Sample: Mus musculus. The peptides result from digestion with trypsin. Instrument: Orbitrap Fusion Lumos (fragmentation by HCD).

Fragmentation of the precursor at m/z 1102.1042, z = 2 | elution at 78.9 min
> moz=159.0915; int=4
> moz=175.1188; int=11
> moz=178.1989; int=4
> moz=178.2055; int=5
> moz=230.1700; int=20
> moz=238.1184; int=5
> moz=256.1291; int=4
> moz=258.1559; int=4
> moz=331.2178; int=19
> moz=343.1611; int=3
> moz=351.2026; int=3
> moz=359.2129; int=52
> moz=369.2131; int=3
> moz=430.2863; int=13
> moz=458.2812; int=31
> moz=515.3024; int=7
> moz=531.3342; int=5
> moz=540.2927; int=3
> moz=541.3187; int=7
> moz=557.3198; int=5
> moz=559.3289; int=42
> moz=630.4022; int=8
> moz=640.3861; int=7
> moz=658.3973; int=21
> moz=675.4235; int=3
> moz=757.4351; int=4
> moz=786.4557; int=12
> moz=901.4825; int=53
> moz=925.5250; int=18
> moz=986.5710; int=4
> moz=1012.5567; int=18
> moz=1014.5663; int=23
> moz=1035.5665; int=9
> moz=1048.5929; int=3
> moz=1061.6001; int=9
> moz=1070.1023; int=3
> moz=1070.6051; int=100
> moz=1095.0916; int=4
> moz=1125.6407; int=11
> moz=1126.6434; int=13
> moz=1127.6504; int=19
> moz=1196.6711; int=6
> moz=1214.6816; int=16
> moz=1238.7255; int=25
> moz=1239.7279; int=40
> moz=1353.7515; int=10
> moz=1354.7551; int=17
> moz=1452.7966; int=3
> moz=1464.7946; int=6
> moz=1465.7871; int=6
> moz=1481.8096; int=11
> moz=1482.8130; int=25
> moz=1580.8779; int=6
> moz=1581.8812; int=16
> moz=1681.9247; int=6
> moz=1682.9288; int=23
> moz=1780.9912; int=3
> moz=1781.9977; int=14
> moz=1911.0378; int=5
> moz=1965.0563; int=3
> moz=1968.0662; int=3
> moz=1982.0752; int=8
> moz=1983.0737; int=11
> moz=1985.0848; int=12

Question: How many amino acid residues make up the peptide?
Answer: 17 residues in total.

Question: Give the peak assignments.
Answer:
- imm. W, 159.0915
- y1, 175.1188
- tag ion, 230.1700
- int(SPA-H2O), 238.1184
- int(SPA), 256.1291
- y2-CH4SO, 258.1559
- a1, 331.2178
- int(VQD), 343.1611
- b1, 359.2129
- int(LSPA), 369.2131
- a2, 430.2863
- b2, 458.2812
- a3, 531.3342
- b3-H2O, 541.3187
- y4-CH4SO, 557.3198
- b3, 559.3289
- a4, 630.4022
- b4-H2O, 640.3861
- b4, 658.3973
- y6-CH4SO, 757.4351
- b5, 786.4557
- b6, 901.4825
- y8-CH4SO, 925.5250
- a7, 986.5710
- y9-CH4SO, 1012.5567
- b7, 1014.5663
- precursor-CH4SO++, 1070.1023
- y10-CH4SO, 1125.6407
- y10-CH4SO isotope, 1126.6434
- b8, 1127.6504
- b9-H2O, 1196.6711
- b9, 1214.6816
- y11-CH4SO, 1238.7255
- y12-CH4SO, 1353.7515
- y13-CH4SO, 1481.8096
- y14-CH4SO, 1580.8779
- y15-CH4SO, 1681.9247
- y16-CH4SO, 1780.9912

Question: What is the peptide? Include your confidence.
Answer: {"[+229.1629]-EVTVQDLLSPASIWLM[+15.9949]R": 0.99}

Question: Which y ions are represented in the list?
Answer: y1.

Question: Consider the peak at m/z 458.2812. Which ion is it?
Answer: The peak at m/z 458.2812 is the ion b2, which here means the first 2 residues (EV), charge 1+.